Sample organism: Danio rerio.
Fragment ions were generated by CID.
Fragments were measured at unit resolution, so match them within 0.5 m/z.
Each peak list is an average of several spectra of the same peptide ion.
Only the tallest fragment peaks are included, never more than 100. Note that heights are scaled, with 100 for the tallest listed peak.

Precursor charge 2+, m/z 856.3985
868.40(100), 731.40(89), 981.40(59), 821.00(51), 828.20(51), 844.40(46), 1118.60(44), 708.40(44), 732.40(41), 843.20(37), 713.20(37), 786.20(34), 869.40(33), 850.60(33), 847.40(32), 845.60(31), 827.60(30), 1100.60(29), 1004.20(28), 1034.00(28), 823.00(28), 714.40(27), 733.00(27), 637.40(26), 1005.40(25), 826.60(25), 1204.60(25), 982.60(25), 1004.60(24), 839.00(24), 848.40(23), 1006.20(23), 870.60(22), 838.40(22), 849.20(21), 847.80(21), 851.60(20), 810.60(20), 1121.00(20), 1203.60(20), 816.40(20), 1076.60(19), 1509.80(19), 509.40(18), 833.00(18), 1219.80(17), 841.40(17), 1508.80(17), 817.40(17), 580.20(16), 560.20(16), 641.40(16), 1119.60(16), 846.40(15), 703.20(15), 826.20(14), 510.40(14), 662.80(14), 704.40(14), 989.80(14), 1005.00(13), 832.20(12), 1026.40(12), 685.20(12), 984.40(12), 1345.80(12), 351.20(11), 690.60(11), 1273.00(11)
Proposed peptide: Q[Gln->pyro-Glu]FSFTHIC[Carbamidomethyl]AGASAFGK, firm
Backbone bonds with an ion: 9 of 15
Stretches of unproven order: Q1-T5, S12-A13, G15-K16
Matched peaks: y3 (351.20), y5 (509.40), y6 (580.20), y7 (637.40), y8 (708.40), b6 (731.40), b6 M+1 (732.40), a7 (816.40), b7 (844.40), b7 M+1 (845.60), p-H2O^2 (847.40), y9 (868.40), y9 M+1 (869.40), y10 (981.40), y10 M+1 (982.60), y11 (1118.60), y11 M+1 (1119.60), b11 (1203.60), b14 (1508.80), b14 M+1 (1509.80)